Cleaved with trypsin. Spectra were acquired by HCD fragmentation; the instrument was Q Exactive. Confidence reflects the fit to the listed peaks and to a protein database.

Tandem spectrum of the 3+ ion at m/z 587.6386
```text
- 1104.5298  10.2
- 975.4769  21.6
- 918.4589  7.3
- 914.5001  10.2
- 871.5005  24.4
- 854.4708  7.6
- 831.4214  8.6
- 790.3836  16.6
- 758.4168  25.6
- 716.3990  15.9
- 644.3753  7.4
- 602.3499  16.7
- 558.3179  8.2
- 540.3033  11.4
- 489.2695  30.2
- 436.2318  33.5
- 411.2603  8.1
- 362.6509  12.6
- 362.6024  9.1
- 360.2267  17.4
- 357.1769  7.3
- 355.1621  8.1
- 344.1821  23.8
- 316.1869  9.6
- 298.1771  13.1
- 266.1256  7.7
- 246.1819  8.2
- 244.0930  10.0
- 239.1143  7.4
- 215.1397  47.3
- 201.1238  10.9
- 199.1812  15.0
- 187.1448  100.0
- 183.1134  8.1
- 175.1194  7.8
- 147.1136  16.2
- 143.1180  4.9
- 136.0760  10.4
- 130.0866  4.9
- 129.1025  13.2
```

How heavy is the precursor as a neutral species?
Neutral mass = 3 × (m/z − 1.00728) = 1759.894 Da.

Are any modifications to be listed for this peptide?
No, nothing to report.

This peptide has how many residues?
It has 16 residues.

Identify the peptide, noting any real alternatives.
TITLEVEGSDNIENVK
Estimated confidence: confident, 99%

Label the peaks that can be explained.
| m/z | ion |
|---|---|
| 147.1136 | y1 +K |
| 246.1819 | y2 +V |
| 360.2267 | y3 +N |
| 489.2695 | y4 +E |
| 602.3499 | y5 +I |
| 716.3990 | y6 +N |
| 831.4214 | y7 +D |
| 918.4589 | y8 +S |
| 975.4769 | y9 +G |
| 1104.5298 | y10 +E |
| 215.1397 | b2 +TI |
| 316.1869 | b3 +T |
| 558.3179 | b5 +LE |
| 129.1025 | y1-18 |
| 130.0866 | y1-17 |
| 298.1771 | b3-18 |
| 411.2603 | b4-18 |
| 540.3033 | b5-18 |
| 187.1448 | a2 |
| 244.0930 | int. EN |
| 344.1821 | int. TLE |
| 357.1769 | int. NIE |
Looks chimeric with: HQGLPQEVLNENLLR, 3+, precursor 587.32. Ions: y1 175.1194, b2 266.1256, b4 436.2318, y5 644.3753, y6 758.4168, b7 790.3836, y7 871.5005